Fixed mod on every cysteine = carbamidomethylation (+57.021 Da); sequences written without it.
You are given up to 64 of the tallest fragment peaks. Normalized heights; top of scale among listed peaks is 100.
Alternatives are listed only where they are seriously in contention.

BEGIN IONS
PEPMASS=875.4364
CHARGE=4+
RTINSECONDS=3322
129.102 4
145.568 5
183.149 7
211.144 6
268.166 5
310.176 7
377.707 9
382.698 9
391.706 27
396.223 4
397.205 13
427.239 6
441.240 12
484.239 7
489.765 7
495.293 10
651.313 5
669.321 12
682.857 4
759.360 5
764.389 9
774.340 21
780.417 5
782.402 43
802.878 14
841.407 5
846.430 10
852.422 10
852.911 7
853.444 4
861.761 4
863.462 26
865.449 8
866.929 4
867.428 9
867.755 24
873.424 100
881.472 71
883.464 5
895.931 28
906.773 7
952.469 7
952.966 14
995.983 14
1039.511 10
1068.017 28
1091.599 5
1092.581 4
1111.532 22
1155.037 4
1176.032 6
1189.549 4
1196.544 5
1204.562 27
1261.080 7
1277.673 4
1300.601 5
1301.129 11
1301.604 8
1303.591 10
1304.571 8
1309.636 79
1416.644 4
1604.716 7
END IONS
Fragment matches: y2 (310.176); y6 (774.340); y10 (1189.549); y11 (1303.591); y13²⁺ (759.360); y14²⁺ (802.878); y15²⁺ (852.422); y16²⁺ (895.931); y17²⁺ (952.469); y18²⁺ (995.983); y19²⁺ (1039.511); y20²⁺ (1068.017); y21²⁺ (1111.532); y23²⁺ (1204.562); y25²⁺ (1309.636); y25³⁺ (873.424); b4 (484.239); b6 (669.321); b7 (782.402); b7²⁺ (391.706); b8 (881.472); b8²⁺ (441.240); b9²⁺ (489.765); b10 (1091.599); b12 (1277.673); b13²⁺ (682.857); y1-H2O (129.102); y25-NH3²⁺ (1301.129); b6-H2O (651.313); b7-H2O (764.389); b7-H2O²⁺ (382.698); b8-H2O (863.462); b17-NH3²⁺ (846.430); int(PL-CO) (183.149); int(PL) (211.144); int(PLG) (268.166); int(PANL) (396.223); int(PLGE) (397.205); int(PANLV) (495.293); y17²⁺ isotope (952.966)
Matches: {"EKEPANLVPLGESGSSLSVSTINTSNLPDHDYK": "almost certain, 99%"}
Modified residues: none | Monoisotopic mass: 3497.7162 Da | Intensity explained: 82% | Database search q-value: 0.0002 | Protein: U2 snRNP component ist3 (cwf29, O94290) | Location: 116-148 | Order not shown by the fragments: E1-P4, A5-N6, G11-E12, T21-I22, T24-L27, P28-D31, Y32-K33

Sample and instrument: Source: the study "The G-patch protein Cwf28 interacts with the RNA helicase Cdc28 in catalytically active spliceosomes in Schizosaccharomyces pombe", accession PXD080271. Organism(s): Schizosaccharomyces pombe. Conditions of this sample: strain: h- cwf28-TAP::KanMX4; genotype: Cwf28 C-terminally TAP-tagged; material: tandem affinity purification eluate from cells; treatment: bait: Cwf28-TAP; medium: YE + 5S, 32 °C; extract: tandem affinity purification, tryptic digest. The sample was digested using trypsin. Note that the data were acquired on LTQ Orbitrap Elite with HCD fragmentation.